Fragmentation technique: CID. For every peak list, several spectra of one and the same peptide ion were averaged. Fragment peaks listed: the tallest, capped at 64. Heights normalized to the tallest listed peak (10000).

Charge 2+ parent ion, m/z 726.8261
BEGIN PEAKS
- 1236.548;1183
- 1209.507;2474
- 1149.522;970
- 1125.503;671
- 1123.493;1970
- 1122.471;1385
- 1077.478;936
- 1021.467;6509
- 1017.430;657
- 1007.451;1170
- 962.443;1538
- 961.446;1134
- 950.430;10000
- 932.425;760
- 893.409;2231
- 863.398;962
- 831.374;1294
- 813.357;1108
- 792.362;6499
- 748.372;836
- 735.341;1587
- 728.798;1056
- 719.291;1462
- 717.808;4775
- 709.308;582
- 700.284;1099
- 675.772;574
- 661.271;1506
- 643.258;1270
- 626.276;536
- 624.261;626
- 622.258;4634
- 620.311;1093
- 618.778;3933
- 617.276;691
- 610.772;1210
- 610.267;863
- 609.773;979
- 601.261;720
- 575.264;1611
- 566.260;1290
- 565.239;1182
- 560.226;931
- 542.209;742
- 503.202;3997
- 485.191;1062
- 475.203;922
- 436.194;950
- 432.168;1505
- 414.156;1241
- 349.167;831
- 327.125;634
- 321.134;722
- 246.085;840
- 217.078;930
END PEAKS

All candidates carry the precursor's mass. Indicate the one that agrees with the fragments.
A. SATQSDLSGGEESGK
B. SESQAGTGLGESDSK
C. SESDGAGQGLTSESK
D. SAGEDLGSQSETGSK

Selected: B, SESQAGTGLGESDSK.

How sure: 0.99
Identified fragments: 349.17 -> y3 | 436.19 -> y4 | 565.24 -> y5 | 622.26 -> y6 | 735.34 -> y7 | 792.36 -> y8 | 893.41 -> y9 | 950.43 -> y10 | 1021.47 -> y11 | 1149.52 -> y12 | 575.26 -> y12^2 | 1236.55 -> y13 | 618.78 -> y13^2 | 217.08 -> b2 | 432.17 -> b4 | 503.20 -> b5 | 560.23 -> b6 | 661.27 -> b7 | 831.37 -> b9 | 1017.43 -> b11 | 932.43 -> y10-H2O | 566.26 -> y12-H2O^2 | 609.77 -> y13-H2O^2 | 610.27 -> y13-NH3^2 | 414.16 -> b4-H2O | 485.19 -> b5-H2O | 542.21 -> b6-H2O | 643.26 -> b7-H2O | 700.28 -> b8-H2O | 813.36 -> b9-H2O | 475.20 -> a5 | 717.81 -> p-H2O^2 | 610.77 -> y13-NH3^2 iso1